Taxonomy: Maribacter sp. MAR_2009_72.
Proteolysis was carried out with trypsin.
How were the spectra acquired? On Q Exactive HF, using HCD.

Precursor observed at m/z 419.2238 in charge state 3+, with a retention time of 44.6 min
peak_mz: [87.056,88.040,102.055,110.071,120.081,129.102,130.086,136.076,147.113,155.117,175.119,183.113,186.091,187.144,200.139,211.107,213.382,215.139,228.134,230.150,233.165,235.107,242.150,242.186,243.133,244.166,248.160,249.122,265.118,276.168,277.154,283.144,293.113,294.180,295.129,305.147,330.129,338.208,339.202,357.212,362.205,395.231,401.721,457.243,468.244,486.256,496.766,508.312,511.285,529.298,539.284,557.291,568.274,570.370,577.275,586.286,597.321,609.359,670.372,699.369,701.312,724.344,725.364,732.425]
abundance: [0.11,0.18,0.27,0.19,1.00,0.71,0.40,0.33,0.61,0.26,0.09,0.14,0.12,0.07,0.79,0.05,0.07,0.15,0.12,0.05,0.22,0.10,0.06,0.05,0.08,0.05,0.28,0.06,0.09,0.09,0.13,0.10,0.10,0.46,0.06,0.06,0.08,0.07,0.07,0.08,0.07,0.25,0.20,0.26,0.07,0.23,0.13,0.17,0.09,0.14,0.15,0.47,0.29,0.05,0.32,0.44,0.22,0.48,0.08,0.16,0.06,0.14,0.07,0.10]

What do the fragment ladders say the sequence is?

The neutral mass is 1254.650 Da for the 3+ precursor at m/z 419.2238.

y series from the C-terminal end, starting value H2O + H+ (19.018):
y1 147.113: +128.095 = K
y2 294.180: +147.067 = F
y3 457.243: +163.063 = Y
y4 586.286: +129.043 = E
y5 699.369: +113.083 = L/I
MH+ exceeds the last y ion by 556.29, corresponding to residues left unassigned

With a proton (1.007) as the starting point, the b ladder from the N-terminus reads:
b? 357.212: +356.205 = residues left unassigned
b? 486.256: +129.044 = E
b? 557.291: +71.035 = A
b? 670.372: +113.081 = L/I

These singly charged ions give only part of the sequence: [356.205 Da]EALEYFK. I and L are not distinguished.

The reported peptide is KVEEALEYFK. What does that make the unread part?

KVE weighs 356.206, for the gap of 356.205.
Calculated mass 1254.650 Da; observed 1254.650 Da.

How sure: 99%
Ions assigned:
ion	m/z
imm(E)	102.055
imm(F)	120.081
y1-H2O	129.102
y1-NH3	130.086
imm(Y)	136.076
y1	147.113
internal-LE-CO	215.139
internal-LE	243.133
internal-EY-CO	265.118
y2-H2O	276.168
y2-NH3	277.154
internal-EY	293.113
y2	294.180
internal-EEA	330.129
b3-H2O	339.202
b3	357.212
y3	457.243
b4-H2O	468.244
b4	486.256
a5	529.298
b5-H2O	539.284
b5	557.291
y4-H2O	568.274
y4	586.286
b6	670.372
y5	699.369